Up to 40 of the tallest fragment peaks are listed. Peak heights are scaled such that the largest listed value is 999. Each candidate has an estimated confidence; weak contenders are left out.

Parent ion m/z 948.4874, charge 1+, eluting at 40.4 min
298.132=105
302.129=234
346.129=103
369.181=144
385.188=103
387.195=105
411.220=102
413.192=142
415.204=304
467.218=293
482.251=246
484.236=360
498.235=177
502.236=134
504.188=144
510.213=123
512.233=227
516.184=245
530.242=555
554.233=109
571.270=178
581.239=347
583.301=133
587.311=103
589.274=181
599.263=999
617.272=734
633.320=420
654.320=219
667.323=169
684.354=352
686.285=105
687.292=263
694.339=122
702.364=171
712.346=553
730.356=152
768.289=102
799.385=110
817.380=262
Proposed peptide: TEALDSISL
Reliability: 99%
Mods: none
Chemical formula: C40H69N9O17
Calculated mass: 947.4811 Da
Precursor mass error: -1.1 ppm
Bond coverage: 6 of 8
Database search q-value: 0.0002
Protein match: WD repeat-containing protein 81 (WDR81, Q562E7)
Protein positions: 663-671
Neutral mass: 947.480 Da
Order taken from the database: T1-A3
What each peak is: 302.129 -> b3; 415.204 -> b4; 512.233 -> b5-H2O; 530.242 -> b5; 589.274 -> a6; 599.263 -> b6-H2O; 617.272 -> b6; 702.364 -> a7; 712.346 -> b7-H2O; 730.356 -> b7; 799.385 -> b8-H2O; 817.380 -> b8

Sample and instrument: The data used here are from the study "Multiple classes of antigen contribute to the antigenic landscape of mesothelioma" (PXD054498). Sampled organism(s): Homo sapiens. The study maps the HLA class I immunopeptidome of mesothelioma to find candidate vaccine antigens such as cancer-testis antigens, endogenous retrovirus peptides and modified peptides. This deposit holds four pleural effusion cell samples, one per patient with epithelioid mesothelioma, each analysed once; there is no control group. Conditions of this sample: material: pleural effusion cells; clinical group: epithelioid malignant pleural mesothelioma; extract: HLA class I peptides (W6/32 immunoprecipitation). The workflow contained no protease digestion step. Instrument: Bruker Daltonics timsTOF series.